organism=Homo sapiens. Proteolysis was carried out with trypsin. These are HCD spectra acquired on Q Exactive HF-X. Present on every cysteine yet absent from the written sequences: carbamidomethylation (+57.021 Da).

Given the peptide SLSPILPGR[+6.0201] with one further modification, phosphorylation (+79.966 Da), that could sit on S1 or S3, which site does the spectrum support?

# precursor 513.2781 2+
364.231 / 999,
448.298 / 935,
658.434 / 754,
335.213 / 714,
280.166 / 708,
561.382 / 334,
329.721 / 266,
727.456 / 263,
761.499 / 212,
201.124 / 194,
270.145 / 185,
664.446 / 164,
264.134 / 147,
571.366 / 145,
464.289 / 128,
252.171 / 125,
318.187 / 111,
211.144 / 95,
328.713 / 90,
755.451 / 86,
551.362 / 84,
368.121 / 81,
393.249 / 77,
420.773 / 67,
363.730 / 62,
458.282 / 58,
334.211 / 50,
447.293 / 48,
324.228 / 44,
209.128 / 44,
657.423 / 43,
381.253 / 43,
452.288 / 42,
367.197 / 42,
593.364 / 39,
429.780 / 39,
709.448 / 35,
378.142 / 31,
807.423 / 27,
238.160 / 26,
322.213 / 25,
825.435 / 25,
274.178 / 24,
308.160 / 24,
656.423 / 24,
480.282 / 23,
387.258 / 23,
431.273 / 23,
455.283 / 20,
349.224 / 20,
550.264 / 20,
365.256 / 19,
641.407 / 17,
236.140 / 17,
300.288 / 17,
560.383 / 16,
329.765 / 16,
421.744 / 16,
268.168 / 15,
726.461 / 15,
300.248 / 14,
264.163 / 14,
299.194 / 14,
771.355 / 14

A fit to b2 at 201.124 and y7 at 825.435 is obtained with S3 and not with S1. The site is S3, that is, SLS[+79.9663]PILPGR[+6.0201].

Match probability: 0.99
Peak labels: 201.124 = b2; 211.144 = int(PI); 238.160 = y2; 268.168 = int(LPG); 270.145 = b3-98; 318.187 = y3-17; 324.228 = int(PIL); 329.721 = y6^2; 335.213 = y3; 364.231 = y7-98^2; 367.197 = b4-98; 368.121 = b3; 378.142 = int(LS[+79.9663]P); 420.773 = y8-98^2; 431.273 = y4-17; 448.298 = y4; 464.289 = parent-98^2; 480.282 = b5-98; 561.382 = y5; 593.364 = b6-98; 641.407 = y6-17; 658.434 = y6; 727.456 = y7-98; 807.423 = y7-18; 825.435 = y7